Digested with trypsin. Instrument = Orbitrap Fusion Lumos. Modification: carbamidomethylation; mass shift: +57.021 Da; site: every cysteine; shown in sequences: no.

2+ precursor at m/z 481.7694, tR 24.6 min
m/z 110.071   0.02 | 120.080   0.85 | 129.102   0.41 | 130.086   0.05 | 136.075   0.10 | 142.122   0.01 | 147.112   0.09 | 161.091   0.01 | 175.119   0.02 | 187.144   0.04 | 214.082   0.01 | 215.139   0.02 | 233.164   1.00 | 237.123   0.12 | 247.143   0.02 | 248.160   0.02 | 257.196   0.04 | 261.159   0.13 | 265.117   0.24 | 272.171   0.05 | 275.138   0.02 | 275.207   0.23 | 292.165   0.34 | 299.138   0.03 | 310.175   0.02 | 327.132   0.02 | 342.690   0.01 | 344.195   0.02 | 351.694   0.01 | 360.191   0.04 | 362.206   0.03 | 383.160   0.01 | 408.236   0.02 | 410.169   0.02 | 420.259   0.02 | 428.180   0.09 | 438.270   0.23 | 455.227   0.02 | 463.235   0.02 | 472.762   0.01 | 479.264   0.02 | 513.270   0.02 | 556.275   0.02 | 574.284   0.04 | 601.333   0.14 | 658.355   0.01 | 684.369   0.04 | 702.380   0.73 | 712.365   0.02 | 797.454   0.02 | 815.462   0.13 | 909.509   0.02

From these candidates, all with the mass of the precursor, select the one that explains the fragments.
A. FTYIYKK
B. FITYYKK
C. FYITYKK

Candidate B. Matched b and y ions: 5 for A, 10 for B and 5 for C.

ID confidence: 99%
Labelled peaks: 120.080 is immonium F | 129.102 is y1-H2O | 130.086 is y1-NH3 | 136.075 is immonium Y | 147.112 is y1 | 187.144 is internal IT-CO | 215.139 is internal IT | 233.164 is a2 | 237.123 is internal TY-CO | 257.196 is y2-H2O | 261.159 is b2 | 265.117 is internal TY | 275.207 is y2 | 292.165 is internal YK | 299.138 is internal YY-CO | 327.132 is internal YY | 342.690 is y5-H2O++ | 344.195 is b3-H2O | 351.694 is y5++ | 362.206 is b3 | 408.236 is y6++ | 410.169 is internal TYY-H2O | 420.259 is y3-H2O | 428.180 is internal TYY | 438.270 is y3 | 455.227 is internal YYK | 472.762 is prec-H2O++ | 556.275 is internal TYYK | 601.333 is y4 | 684.369 is y5-H2O | 702.380 is y5 | 797.454 is y6-H2O | 815.462 is y6